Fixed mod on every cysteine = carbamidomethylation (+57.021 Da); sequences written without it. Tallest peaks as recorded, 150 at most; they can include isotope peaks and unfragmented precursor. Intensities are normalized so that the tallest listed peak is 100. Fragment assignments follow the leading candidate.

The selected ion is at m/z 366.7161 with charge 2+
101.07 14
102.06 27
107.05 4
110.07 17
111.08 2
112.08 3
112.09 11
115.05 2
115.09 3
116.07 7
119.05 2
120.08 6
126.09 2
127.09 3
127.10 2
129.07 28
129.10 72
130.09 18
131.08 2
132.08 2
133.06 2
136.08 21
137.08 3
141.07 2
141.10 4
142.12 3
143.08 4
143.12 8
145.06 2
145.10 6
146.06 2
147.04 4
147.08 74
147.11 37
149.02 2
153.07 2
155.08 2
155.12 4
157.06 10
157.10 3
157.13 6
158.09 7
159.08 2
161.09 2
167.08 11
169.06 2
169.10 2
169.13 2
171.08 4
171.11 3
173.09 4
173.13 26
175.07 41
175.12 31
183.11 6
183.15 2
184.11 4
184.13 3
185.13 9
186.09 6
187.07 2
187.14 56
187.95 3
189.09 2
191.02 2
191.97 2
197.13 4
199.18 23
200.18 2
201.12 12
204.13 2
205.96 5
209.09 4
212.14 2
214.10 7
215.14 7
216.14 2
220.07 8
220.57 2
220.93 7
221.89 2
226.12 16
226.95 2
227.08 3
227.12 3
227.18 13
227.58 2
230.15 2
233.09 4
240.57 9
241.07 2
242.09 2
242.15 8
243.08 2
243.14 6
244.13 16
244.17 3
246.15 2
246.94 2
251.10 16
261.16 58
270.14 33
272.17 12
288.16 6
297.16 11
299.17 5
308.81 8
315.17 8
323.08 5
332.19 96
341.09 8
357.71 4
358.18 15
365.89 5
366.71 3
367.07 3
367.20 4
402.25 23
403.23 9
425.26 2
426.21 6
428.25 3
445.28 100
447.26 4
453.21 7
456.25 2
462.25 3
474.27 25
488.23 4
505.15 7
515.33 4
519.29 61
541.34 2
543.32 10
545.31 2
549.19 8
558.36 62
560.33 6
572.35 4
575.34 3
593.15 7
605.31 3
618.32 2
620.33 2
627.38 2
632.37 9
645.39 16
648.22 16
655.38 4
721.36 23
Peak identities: 147.11 y1; 261.16 y2; 332.19 y3; 445.28 y4; 558.36 y5; 645.39 y6; 175.07 b2; 288.16 b3; 129.10 y1-18; 130.09 y1-17; 243.14 y2-18; 244.13 y2-17; 315.17 y3-17; 428.25 y4-17; 627.38 y6-18; 157.06 b2-18; 270.14 b3-18; 147.08 a2; 357.71 p-18(2+); 299.17 internal-IAN
Suggested sequence: SSLIANK [very strong]
Modifications: none
Formula: C31H57N9O11
Precursor mass error: -0.1 ppm
Explained intensity: 42%
Bonds covered: 6 of 6
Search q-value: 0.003
Residues whose order the peaks leave open: none

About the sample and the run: Enzymatic digestion was performed using trypsin. Peaks come from MaxQuant's processed lists, in which most multiply charged fragments are given as 1+.